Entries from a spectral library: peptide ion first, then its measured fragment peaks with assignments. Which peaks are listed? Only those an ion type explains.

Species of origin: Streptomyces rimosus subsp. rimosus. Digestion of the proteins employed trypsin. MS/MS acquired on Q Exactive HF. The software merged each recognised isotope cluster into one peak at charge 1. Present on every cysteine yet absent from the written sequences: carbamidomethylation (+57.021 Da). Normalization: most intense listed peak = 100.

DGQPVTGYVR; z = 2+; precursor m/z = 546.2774
84.05;9 imm. Q-NH3
88.04;4 a1
101.07;30 imm. Q
145.06;7 a2
158.09;4 y1-NH3
169.13;14 internal PV-CO
173.06;17 b2
175.12;20 y1
186.09;3 internal GQ
197.13;6 internal PV
201.12;3 internal VT
283.10;3 b3-H2O
301.12;8 b3
451.25;4 y8-H2O^2
494.27;6 y4
595.32;27 y5
694.39;6 y6
791.44;100 y7
Match confidence: very high, 99%

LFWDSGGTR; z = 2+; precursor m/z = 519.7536
86.10;100 imm. L/I
120.08;47 imm. F
159.09;24 imm. W
175.12;35 y1
233.17;36 a2
261.16;8 b2
477.24;29 y5
592.27;25 y6
761.32;8 y7-NH3
778.35;43 y7
925.42;8 y8
Match confidence: very high, 99%

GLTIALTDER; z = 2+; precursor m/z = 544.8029
84.05;7 imm. E-H2O
86.10;100 imm. L/I
102.06;7 imm. E
143.12;30 a2
171.11;22 b2
175.12;31 y1
185.13;6 internal IA
187.14;25 internal LT-CO
197.13;10 internal LT-H2O
215.14;10 internal LT
254.15;25 b3-H2O
272.16;20 b3
304.16;42 y2
520.24;11 y4
633.32;28 y5
704.36;68 y6
817.44;18 y7
918.49;12 y8
Match confidence: very high, 99%

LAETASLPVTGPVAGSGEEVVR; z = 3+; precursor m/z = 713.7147
155.08;8 internal GP
157.13;7 a2
169.13;27 internal PV-CO
175.12;13 y1
185.13;12 b2
197.13;16 internal PV
254.15;9 internal GPV
280.17;9 internal SLP-H2O
298.18;7 internal SLP
355.20;10 internal PVTG
502.30;7 y4
551.32;6 internal PVTGPV
555.28;8 b6-H2O
668.36;14 b7-H2O
686.38;9 b7
688.36;24 y6
775.40;22 y7
832.42;100 y8
885.45;5 y9-H2O
903.45;80 y9
1002.52;12 y10
1022.55;6 b11-H2O
1082.55;9 y11-NH3
1099.58;39 y11
1156.60;20 y12
1257.65;22 y13
1435.76;7 y15-H2O
1453.77;18 y15
Match confidence: very high, 99%